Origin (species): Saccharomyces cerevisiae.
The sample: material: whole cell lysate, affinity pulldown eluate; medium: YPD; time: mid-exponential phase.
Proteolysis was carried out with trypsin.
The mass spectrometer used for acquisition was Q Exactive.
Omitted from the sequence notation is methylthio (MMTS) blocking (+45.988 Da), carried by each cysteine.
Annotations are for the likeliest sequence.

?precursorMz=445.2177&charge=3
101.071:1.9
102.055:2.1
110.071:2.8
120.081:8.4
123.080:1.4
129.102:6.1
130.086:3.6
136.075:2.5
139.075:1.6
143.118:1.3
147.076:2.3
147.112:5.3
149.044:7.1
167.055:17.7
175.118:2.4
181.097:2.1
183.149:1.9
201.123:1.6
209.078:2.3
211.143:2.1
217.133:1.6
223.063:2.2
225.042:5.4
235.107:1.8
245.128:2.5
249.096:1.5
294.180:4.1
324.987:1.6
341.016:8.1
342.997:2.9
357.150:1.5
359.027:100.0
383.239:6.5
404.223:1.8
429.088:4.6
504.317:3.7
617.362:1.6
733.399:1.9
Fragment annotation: 101.071 is imm. Q; 110.071 is imm. H; 120.081 is imm. F; 129.102 is y1-H2O; 130.086 is y1-NH3; 147.076 is a2; 147.112 is y1; 294.180 is y2; 504.317 is y4
Ranked matches:
* SSQHLCQPLFK: 0.90
Modifications: only the fixed ones | Chemical formula: C58H92N16O16S2 | Calculated mass: 1332.6319 Da | Precursor mass error: -0.4 ppm | Share of listed intensity explained: 17% | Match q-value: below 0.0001 | Precursor neutral mass: 1332.631 Da